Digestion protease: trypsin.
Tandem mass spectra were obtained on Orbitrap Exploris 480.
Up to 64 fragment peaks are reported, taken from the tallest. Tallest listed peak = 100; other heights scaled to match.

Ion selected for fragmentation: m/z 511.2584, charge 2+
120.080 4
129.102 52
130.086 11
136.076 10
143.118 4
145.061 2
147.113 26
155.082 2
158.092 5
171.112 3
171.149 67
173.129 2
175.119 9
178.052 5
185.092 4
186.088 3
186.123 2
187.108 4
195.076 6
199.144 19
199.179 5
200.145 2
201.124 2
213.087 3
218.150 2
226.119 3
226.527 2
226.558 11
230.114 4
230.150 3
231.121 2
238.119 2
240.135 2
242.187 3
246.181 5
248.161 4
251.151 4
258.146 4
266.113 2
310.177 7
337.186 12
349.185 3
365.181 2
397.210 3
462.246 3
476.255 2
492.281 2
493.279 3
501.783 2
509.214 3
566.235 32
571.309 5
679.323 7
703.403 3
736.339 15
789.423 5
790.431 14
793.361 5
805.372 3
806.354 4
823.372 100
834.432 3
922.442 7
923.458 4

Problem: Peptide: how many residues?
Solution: It has 10 residues.

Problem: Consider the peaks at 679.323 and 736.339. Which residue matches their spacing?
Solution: The peaks are 57.016 apart, matching glycine (G) with residue mass 57.021.

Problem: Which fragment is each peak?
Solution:
- 175.119: y1
- 349.185: y3
- 509.214: y4
- 566.235: y5
- 679.323: y6
- 736.339: y7
- 823.372: y8
- 922.442: y9
- 199.144: b2
- 158.092: y1-NH3
- 806.354: y8-NH3
- 171.149: a2
- 143.118: internal-GI-CO
- 145.061: internal-SG
- 171.112: internal-GI
- 187.108: internal-VS
- 240.135: internal-SGI-H2O
- 258.146: internal-SGI
- 200.145: b2 isotope

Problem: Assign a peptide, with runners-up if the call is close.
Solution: VVSGIGC[+57.0215]SSR
Reliability: near certain

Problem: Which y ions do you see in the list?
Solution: y1, y3, y4, y5, y6, y7, y8 and y9.

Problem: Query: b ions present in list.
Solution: b2.

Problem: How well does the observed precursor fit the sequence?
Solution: From the calculated m/z, 511.2584, an error of 0.0 ppm follows.

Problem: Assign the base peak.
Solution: At m/z 823.372: y8, corresponding to the last 8 residues (SGIGCSSR), charge 1+.